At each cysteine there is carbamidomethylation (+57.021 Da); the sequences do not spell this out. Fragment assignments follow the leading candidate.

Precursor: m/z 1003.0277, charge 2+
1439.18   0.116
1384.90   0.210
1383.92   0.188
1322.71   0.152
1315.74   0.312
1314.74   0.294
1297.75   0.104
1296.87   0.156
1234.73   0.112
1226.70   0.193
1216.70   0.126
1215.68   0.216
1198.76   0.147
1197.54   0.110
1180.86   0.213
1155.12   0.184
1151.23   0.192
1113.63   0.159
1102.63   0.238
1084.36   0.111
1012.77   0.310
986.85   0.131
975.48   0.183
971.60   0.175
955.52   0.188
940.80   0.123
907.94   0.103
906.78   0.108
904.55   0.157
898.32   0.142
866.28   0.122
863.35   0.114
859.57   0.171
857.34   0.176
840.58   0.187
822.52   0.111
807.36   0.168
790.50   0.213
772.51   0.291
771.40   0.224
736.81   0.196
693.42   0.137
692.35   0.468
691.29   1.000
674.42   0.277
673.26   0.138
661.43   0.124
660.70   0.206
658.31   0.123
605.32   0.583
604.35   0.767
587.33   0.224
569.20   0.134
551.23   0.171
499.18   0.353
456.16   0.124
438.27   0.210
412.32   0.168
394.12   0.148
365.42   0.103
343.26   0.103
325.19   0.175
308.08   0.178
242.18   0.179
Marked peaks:
mz,ion
394.12,y4
604.35,y6
691.29,y7
790.50,y8
1234.73,y12
242.18,b2
343.26,b3
456.16,b4
771.40,b7
955.52,b9
1102.63,b10
1215.68,b11
1314.74,b12
325.19,b3-18
438.27,b4-18
840.58,a8
692.35,y7+i
1216.70,b11+i
Best candidate: QITIIDSPSFIVSPLNSSS
Estimated confidence: 99%
Could also be: none found
Modified residues: none | Elemental formula: C89H145N21O31 | Precursor mass error: -0.3 ppm | Bond coverage: 10 of 18 | Source protein: Guanine nucleotide-binding protein-like 3 (GNL3, Q9BVP2) | Position in protein: 300-318 | Protein's organism: Homo sapiens | Observed mass: 2004.041 Da | Stretches of unproven order: Q1-I2, I5-S7, P8-S9, P14-L15, N16-S19

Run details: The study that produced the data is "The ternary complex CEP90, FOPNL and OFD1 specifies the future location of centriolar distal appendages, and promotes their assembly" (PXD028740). Taxonomy: Homo sapiens. Sample conditions: strain: HEK293 Flp-In T-REx; material: centrosome-nucleus complexes; extract: streptavidin pull-down (BioID). enzyme=trypsin. Instrument and fragmentation method: Orbitrap Fusion, CID. Fragment m/z values are accurate only to about 0.5.